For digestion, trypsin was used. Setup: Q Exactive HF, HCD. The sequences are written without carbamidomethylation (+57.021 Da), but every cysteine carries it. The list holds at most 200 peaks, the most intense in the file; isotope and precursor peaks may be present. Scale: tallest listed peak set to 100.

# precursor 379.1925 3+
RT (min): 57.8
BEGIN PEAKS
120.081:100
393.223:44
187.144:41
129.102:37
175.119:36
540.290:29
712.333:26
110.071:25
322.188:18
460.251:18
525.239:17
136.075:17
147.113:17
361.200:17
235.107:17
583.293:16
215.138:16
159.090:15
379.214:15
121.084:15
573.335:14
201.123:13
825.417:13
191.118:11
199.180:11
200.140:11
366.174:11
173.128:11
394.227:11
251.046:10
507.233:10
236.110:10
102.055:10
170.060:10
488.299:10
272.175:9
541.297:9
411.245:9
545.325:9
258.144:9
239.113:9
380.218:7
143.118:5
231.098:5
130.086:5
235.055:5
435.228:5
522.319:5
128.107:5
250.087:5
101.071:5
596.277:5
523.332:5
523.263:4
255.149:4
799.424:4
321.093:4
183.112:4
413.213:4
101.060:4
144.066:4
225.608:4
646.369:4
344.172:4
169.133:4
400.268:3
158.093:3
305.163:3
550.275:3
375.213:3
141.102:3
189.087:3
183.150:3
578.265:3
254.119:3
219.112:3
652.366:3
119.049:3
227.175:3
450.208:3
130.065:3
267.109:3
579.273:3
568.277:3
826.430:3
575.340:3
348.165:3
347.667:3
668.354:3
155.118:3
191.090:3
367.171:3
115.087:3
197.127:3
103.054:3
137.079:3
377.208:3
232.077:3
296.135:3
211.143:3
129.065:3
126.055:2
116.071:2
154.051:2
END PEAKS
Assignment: HTGATGAFAFR
ID confidence: very strong, 99%
Other possibilities: none in contention
Monoisotopic mass: 1134.5570 Da; Precursor error: -1.2 ppm; Backbone bonds with an ion: 9 of 10; Measured neutral mass: 1134.556 Da; Order not shown by the fragments: H1-T2
Peak identities:
y1 175.119
y2 322.188
y3 393.223
y4 540.290
y6 668.354
b2 239.113
b3 296.135
b4 367.171
b6 525.239
b7 596.277
y1-NH3 158.093
y2-NH3 305.163
y3-H2O 375.213
y4-NH3 523.263
b5-H2O 450.208
b5-H2O++ 225.608
b6-H2O 507.233
b6-H2O++ 254.119
b7-H2O 578.265
immonium H 110.071
immonium F 120.081
immonium F M+1 121.084
y3 M+1 394.227
y4 M+1 541.297